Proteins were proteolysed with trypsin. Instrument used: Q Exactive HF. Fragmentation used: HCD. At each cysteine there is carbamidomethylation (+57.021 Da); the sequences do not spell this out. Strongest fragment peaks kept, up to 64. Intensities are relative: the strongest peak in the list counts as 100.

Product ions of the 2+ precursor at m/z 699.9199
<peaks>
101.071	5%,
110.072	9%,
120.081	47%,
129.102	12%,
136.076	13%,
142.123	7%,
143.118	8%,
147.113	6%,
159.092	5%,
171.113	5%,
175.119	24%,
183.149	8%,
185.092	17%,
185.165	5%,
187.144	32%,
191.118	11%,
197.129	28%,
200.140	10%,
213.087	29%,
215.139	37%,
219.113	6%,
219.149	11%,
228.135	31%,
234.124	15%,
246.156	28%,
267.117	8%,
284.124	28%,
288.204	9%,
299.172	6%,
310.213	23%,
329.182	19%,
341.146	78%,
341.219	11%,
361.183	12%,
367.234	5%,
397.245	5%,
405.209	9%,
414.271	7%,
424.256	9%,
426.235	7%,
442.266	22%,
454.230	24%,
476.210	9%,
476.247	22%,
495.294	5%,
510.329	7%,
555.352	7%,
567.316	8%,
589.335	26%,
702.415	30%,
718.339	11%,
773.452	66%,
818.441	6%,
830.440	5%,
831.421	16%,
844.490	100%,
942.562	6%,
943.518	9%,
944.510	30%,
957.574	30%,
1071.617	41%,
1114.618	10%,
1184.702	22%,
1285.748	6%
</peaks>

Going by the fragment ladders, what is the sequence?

The precursor sits at m/z 699.9199 with charge 2+, so the neutral mass is 1397.825 Da.

y series, reading in from the C-terminus, initial value water plus a proton (19.018):
y1 175.119: +156.101 = R
y3 405.209: +230.090 = a gap (could be E + T, or M + V, in either order)
y4 476.247: +71.038 = A
y5 589.335: +113.088 = L/I
y6 702.415: +113.080 = L/I
y7 773.452: +71.037 = A
y8 844.490: +71.038 = A
y9 957.574: +113.084 = L/I
y10 1071.617: +114.043 = N
y11 1184.702: +113.085 = L/I
y12 1285.748: +101.046 = T
MH+ - last y ion: 113.08 = L/I

Take a proton (1.007) as the start and read the b series from the N-terminus:
b2 215.139: +214.132 = a gap (could be L/I + T, in either order)
b4 442.266: +227.127 = a gap (could be A + R, or L/I + N, or Q + V, in either order)
b5 555.352: +113.086 = L/I

Putting the steps together: LTLNLAALLA{230.090}R. This is not a full sequence. Read L as L or I.

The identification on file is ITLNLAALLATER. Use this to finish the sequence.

230.090 Da is TE, whose residues add up to 230.090.
Calculated mass 1397.824 Da; observed 1397.825 Da.

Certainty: firm
Fragment ions: y(1) (175.119) | y(3) (405.209) | y(4) (476.247) | y(5) (589.335) | y(6) (702.415) | y(7) (773.452) | y(8) (844.490) | y(9) (957.574) | y(10) (1071.617) | y(11) (1184.702) | y(12) (1285.748) | b(2) (215.139) | b(4) (442.266) | b(5) (555.352) | b(2)-18 (197.129) | b(3)-18 (310.213) | b(4)-18 (424.256) | a(2) (187.144) | a(4) (414.271) | int LN-28 (200.140) | int LN (228.135) | int NLA (299.172) | int TLN (329.182) | int LNL (341.219)